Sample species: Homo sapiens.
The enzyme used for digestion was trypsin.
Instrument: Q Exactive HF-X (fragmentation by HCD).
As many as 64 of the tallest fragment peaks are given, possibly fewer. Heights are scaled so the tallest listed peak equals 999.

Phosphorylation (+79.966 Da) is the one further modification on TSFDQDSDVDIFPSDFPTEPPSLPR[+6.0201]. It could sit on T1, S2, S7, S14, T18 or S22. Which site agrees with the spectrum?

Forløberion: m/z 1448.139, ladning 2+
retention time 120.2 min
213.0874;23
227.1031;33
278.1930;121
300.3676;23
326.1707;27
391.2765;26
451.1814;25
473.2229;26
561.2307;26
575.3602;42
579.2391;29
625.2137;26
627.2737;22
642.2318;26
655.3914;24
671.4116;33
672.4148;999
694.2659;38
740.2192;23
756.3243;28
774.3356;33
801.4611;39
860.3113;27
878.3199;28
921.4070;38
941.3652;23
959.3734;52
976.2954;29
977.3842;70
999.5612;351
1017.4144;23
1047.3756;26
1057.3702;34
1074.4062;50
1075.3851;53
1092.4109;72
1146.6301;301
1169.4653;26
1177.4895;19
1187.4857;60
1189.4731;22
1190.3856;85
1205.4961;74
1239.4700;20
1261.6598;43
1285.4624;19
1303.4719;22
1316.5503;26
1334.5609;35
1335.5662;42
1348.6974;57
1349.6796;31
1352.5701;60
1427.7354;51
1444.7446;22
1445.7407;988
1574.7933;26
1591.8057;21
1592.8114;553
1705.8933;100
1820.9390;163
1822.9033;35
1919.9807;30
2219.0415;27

Position of the modification: S7. Written out: TSFDQDS[+79.9663]DVDIFPSDFPTEPPSLPR[+6.0201]. Checked against b4 at 451.1814, b5 at 579.2391 and b6 at 694.2659: S7 fits, no fit for S2. The signal assigned to b4 at 451.1814, b5 at 579.2391 and b6 at 694.2659 is compatible with S7 and not with T1. y13 at 1445.7407, y14 at 1592.8114 and y16 at 1820.9390 will fit S7 but will not fit S14.

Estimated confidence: confident, 99%
Marked peaks: 278.1930 (y2 +PR[+6.0201]), 391.2765 (y3 +L), 575.3602 (y5 +PS), 672.4148 (y6 +P), 801.4611 (y7 +E), 999.5612 (y9 +PT), 1146.6301 (y10 +F), 1261.6598 (y11 +D), 1348.6974 (y12 +S), 1445.7407 (y13 +P), 1592.8114 (y14 +F), 1705.8933 (y15 +I), 1820.9390 (y16 +D), 1919.9807 (y17 +V), 451.1814 (b4), 579.2391 (b5 +Q), 694.2659 (b6 +D), 976.2954 (b8 +S[+79.9663]D), 1190.3856 (b10 +VD), 1303.4719 (b11 +I), 655.3914 (y6-NH3), 1427.7354 (y13-H2O), 1574.7933 (y14-H2O), 2219.0415 (y20-H3PO4), 561.2307 (b5-H2O), 878.3199 (b8-H3PO4), 977.3842 (b9-H3PO4), 1057.3702 (b9-H2O), 1092.4109 (b10-H3PO4), 1205.4961 (b11-H3PO4), 1285.4624 (b11-H2O), 1352.5701 (b12-H3PO4), 227.1031 (internal EP)